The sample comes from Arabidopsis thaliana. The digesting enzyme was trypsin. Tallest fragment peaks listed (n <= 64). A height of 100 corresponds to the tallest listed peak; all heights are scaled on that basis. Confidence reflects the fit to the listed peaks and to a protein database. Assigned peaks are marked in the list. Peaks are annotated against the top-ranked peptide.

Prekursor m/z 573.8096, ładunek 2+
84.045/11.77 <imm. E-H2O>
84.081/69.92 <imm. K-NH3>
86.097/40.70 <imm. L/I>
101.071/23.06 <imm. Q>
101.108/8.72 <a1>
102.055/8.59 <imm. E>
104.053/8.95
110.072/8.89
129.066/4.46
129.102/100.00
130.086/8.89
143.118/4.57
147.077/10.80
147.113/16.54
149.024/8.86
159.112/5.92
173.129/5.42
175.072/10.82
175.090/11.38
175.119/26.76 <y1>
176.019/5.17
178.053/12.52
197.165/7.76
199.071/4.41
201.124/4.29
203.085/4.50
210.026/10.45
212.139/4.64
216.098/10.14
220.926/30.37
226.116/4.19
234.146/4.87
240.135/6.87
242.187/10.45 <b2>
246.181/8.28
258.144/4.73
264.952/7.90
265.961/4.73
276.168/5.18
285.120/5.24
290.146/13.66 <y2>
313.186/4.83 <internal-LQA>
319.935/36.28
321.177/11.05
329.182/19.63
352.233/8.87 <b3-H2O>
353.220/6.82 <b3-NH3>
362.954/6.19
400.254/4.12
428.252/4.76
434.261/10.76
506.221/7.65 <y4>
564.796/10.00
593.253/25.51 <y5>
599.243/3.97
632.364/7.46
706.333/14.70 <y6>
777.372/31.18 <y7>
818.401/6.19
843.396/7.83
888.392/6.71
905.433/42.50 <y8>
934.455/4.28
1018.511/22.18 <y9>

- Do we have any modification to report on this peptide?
  None.

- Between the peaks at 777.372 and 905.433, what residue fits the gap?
  Observed difference: 128.061. Matching residue: glutamine (Q). Residue mass: 128.059.

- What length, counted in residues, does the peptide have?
  10 residues.

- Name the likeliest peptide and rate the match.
  KLQALSSEDR
Estimated probability: 0.99

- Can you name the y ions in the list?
  y1, y2, y4, y5, y6, y7, y8 and y9.

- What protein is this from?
  Delta-1-pyrroline-5-carboxylate synthase A (P5CSA, P54887), residues 308 to 317; number of other genes with the same peptide: 6.

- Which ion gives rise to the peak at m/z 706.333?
  The ion y6 accounts for m/z 706.333: the last 6 residues (LSSEDR), charge 1+.

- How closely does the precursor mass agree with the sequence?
  Since the calculated m/z is 573.8093, the error works out to +0.5 ppm.